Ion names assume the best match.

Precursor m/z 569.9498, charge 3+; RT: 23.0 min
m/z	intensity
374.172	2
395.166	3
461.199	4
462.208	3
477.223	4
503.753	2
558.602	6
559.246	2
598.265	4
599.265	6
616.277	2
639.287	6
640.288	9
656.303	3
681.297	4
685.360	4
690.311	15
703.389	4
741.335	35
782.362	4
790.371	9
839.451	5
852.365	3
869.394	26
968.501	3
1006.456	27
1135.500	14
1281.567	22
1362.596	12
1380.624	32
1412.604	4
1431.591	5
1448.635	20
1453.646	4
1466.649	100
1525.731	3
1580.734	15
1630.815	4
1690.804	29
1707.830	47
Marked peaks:
y3	477.223
y4	640.288
y5	741.335
y6	869.394
y7	1006.456
y8	1135.500
y10^2	690.311
y11	1466.649
y12^2	790.371
y6-NH3	852.365
y8-H2O^2	559.246
y10-NH3	1362.596
y11-H2O	1448.635
b6-NH3	685.360
p	1707.830
internal-PFE	374.172
internal-EHQ	395.166
internal-PFEHQ	639.287
First choice: KISPFEHQTYC(+71.04)QR
Probability correct: 99%
Modified residues: propionamide on C11
Calculated mass: 1706.8199 Da
Error: +4.5 ppm
Share of listed intensity explained: 67%

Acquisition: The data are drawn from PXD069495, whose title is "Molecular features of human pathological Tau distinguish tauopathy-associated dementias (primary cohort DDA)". The sample is from Homo sapiens. Conditions of this sample: material: cerebral cortex; clinical group: chronic traumatic encephalopathy; extract: sarkosyl-insoluble fraction. The digesting enzyme was trypsin. The data come from timsTOF Pro.